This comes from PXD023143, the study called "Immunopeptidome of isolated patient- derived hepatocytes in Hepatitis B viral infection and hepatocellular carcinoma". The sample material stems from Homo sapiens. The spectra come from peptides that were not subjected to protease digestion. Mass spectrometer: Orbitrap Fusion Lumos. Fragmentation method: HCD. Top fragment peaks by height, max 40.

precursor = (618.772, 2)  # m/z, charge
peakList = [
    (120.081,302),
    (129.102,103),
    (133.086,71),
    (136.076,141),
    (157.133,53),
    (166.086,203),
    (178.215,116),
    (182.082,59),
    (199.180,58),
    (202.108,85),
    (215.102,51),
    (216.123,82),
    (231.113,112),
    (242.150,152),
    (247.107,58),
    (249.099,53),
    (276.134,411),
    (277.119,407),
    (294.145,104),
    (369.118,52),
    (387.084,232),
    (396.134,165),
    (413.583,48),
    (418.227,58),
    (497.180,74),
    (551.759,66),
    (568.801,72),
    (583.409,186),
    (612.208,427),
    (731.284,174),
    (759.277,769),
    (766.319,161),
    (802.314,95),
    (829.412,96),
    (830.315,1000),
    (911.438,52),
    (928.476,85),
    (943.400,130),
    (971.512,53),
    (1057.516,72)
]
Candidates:
* [Gln->pyro-Glu]-QHM[Oxidation]TDFAIQF [very strong]
Modifications: cyclisation to pyroglutamate on the N-terminus and oxidation on M3 | Intensity explained: 69% | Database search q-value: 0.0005 | Protein: AP-2 complex subunit beta (AP2B1, P63010) | Protein positions: 748-757 | Taxon: Homo sapiens | Neutral mass: 1235.529 Da
Ion assignments:
120.081,imm F
166.086,y(1)
242.150,int IQ
249.099,b(2)
276.134,y(2)-H2O
277.119,y(2)-NH3
294.145,y(2)
396.134,b(3)
497.180,b(4)
612.208,b(5)
731.284,a(6)
759.277,b(6)
766.319,b(7)-CH4SO
802.314,a(7)
830.315,b(7)
943.400,b(8)